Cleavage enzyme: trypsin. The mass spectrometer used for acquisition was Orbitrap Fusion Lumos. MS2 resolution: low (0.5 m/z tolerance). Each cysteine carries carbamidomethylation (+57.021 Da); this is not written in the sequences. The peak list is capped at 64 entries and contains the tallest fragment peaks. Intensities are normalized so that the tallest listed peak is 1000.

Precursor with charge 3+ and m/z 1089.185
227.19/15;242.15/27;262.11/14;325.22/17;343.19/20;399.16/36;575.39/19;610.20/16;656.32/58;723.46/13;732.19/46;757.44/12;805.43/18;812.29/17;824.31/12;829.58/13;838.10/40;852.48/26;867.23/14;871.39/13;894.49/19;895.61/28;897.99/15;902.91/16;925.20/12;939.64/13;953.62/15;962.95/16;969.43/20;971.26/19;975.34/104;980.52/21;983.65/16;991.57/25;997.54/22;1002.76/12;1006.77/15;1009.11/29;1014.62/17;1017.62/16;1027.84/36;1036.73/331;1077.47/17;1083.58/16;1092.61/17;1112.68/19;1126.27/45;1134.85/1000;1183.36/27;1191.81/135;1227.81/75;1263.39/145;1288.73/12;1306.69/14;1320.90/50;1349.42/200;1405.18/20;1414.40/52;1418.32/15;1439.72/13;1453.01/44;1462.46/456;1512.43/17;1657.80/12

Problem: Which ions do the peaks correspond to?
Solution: 991.57 = y8, 1191.81 = y10, 732.19 = y12(2+), 838.10 = y14(2+), 1036.73 = y17(2+), 1134.85 = y19(2+), 1227.81 = y21(2+), 1263.39 = y22(2+), 1320.90 = y23(2+), 1349.42 = y24(2+), 1462.46 = y26(2+), 975.34 = y26(3+), 1009.11 = y27(3+), 242.15 = b3, 343.19 = b4

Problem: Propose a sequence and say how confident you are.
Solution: LGATPEGDAADPVPWNPDRDVTWTEAIESR, firm